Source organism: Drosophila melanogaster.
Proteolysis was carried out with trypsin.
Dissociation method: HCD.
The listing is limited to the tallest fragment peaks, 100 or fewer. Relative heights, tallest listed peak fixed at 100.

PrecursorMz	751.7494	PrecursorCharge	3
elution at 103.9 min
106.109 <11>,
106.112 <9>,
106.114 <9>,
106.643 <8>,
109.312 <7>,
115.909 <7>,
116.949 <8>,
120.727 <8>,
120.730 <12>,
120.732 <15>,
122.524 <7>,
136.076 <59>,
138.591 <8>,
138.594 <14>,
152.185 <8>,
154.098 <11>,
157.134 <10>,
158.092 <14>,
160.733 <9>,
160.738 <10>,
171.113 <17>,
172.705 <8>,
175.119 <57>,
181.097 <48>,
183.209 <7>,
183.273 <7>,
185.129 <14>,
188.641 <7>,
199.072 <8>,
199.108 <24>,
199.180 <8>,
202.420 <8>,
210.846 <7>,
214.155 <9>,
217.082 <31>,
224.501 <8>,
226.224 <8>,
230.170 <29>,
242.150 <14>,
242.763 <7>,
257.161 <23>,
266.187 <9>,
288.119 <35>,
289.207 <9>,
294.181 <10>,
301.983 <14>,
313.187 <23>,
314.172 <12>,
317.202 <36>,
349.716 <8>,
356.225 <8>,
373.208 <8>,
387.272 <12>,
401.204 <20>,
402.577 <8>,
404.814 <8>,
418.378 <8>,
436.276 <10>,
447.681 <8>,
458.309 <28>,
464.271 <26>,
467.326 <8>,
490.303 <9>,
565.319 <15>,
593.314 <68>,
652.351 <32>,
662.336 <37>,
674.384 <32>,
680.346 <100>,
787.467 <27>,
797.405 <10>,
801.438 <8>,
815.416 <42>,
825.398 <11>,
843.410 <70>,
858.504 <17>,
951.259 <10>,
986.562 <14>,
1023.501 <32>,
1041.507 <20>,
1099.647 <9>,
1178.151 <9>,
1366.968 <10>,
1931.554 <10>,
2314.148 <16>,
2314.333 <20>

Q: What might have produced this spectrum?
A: (tmt)-SFESYPTILQALSEAIVR (0.99)

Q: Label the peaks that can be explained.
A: immonium Y = 136.076 | internal AL-CO = 157.134 | y1-NH3 = 158.092 | internal PT-CO = 171.113 | y1 = 175.119 | internal PT-H2O = 181.097 | internal AL = 185.129 | internal ES-H2O = 199.072 | internal PT = 199.108 | internal LQ-CO = 214.155 | internal ES = 217.082 | tag ion = 230.170 | internal LQ = 242.150 | y2-NH3 = 257.161 | internal SEA = 288.119 | a1 = 289.207 | y5++ = 294.181 | internal LQA = 313.187 | internal EAI = 314.172 | b1 = 317.202 | y3 = 387.272 | internal ALSE = 401.204 | a2 = 436.276 | y4 = 458.309 | b2 = 464.271 | a3 = 565.319 | b3 = 593.314 | a4 = 652.351 | b4-H2O = 662.336 | y6 = 674.384 | b4 = 680.346 | y7 = 787.467 | a5 = 815.416 | b5-H2O = 825.398 | b5 = 843.410 | y8 = 858.504 | y9 = 986.562 | b7-H2O = 1023.501 | b7 = 1041.507 | y10 = 1099.647

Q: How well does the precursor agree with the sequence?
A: Taking 751.7491 as the calculated m/z, the error equals +0.4 ppm.

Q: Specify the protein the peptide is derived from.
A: FI03275p (CG32164-RA, B5RIL6), residues 977 to 994 (shared; other genes: 2).